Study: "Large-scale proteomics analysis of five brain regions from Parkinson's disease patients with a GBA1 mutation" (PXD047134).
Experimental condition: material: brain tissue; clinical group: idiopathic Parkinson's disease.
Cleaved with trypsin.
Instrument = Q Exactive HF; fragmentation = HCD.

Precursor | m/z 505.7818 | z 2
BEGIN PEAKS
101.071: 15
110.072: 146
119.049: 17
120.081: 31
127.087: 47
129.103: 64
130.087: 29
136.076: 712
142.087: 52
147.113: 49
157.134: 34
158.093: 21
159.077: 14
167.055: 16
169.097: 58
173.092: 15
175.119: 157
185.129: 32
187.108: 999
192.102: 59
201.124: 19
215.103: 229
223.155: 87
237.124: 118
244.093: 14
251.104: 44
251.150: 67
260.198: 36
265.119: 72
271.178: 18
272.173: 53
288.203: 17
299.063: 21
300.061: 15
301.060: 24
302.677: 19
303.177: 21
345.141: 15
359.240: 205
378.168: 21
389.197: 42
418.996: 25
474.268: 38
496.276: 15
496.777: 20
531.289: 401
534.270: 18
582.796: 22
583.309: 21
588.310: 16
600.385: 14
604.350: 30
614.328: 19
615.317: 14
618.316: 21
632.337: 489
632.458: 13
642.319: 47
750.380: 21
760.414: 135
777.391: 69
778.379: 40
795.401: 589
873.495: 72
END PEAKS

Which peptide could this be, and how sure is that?
HLC(cam)QLLAR
Certainty: 0.95
Close rivals: nothing close

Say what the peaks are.
101.07 immonium Q | 110.07 immonium H | 158.09 y1-NH3 | 175.12 y1 | 223.16 a2 | 251.15 b2 | 359.24 y3 | 496.78 prec-H2O^2 | 600.39 y5 | 760.41 y6 | 873.50 y7
Likely interfering peptide: DVYTGDALR, 2+, precursor 505.25. Ions: 215.10 b2 | 288.20 y2 | 378.17 b3 | 474.27 y4 | 531.29 y5 | 632.34 y6 | 795.40 y7